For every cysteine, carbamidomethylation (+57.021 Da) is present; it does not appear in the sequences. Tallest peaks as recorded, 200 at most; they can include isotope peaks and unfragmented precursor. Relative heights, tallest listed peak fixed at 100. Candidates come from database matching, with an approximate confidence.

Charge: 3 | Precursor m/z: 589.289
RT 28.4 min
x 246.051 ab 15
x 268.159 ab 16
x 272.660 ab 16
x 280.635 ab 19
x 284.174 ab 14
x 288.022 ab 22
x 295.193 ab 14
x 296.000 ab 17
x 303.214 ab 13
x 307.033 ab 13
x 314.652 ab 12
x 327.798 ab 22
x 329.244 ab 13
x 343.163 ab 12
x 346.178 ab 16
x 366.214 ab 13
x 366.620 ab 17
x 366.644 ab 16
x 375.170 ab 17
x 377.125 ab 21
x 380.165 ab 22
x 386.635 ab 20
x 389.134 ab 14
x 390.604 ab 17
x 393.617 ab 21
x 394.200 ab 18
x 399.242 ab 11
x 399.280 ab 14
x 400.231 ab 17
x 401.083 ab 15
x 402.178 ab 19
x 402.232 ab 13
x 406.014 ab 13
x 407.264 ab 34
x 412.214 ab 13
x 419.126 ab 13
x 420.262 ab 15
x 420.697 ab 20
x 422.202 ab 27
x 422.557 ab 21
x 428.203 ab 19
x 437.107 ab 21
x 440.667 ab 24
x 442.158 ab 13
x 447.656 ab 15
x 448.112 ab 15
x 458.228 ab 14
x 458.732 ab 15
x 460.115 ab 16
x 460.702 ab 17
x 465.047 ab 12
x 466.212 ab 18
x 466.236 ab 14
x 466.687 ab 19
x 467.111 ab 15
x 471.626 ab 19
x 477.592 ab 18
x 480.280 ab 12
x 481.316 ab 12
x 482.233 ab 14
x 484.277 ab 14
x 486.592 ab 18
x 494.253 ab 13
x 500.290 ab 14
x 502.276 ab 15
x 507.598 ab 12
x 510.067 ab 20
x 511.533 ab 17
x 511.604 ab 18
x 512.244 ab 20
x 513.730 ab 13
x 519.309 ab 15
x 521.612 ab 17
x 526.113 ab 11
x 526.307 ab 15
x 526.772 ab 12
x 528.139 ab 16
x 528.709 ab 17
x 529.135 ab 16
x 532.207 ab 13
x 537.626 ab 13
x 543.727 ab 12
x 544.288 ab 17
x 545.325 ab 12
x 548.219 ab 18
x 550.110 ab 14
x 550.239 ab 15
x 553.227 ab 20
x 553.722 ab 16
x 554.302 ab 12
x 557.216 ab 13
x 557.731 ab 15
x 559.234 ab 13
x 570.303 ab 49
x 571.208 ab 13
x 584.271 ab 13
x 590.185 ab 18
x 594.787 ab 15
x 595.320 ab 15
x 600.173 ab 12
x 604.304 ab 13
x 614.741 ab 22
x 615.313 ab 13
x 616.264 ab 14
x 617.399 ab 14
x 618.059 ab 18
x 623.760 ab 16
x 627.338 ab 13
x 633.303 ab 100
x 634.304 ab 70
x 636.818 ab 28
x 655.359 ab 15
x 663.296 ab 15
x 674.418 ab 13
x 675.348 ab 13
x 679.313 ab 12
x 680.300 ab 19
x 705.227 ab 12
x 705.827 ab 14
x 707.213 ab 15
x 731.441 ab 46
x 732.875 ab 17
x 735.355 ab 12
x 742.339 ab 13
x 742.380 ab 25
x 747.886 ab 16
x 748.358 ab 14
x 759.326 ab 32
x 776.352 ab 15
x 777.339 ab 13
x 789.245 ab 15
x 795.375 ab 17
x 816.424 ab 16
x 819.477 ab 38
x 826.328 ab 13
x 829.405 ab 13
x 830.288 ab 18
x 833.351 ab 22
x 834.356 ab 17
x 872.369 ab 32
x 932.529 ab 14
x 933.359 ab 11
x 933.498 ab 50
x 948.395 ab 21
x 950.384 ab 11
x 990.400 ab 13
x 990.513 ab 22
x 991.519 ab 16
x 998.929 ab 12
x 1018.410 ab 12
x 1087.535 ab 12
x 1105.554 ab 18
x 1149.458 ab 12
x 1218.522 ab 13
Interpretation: RKDTCDGDSGGPLLFK (confidence 0.99)
Chemical formula: C74H120N22O26S | Intensity explained: 19% | Bonds covered: 11 of 15 | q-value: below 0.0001
Matched peaks:
b6-NH3^2 380.165
b3 400.231
y3 407.264
int. CDGD 448.112
b12-H2O^2 614.741
y5 617.399
b12^2 623.760
y12^2 633.303
y6 674.418
b13^2 680.300
y7 731.441
b7 833.351
b7 M+1 834.356
y9 933.498
b8 948.395
y10 990.513
y10 M+1 991.519
y11-H2O 1087.535
y11 1105.554
b11 1149.458

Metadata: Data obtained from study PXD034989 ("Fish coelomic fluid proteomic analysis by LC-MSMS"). The protease used was trypsin. The peptides were measured on timsTOF Pro.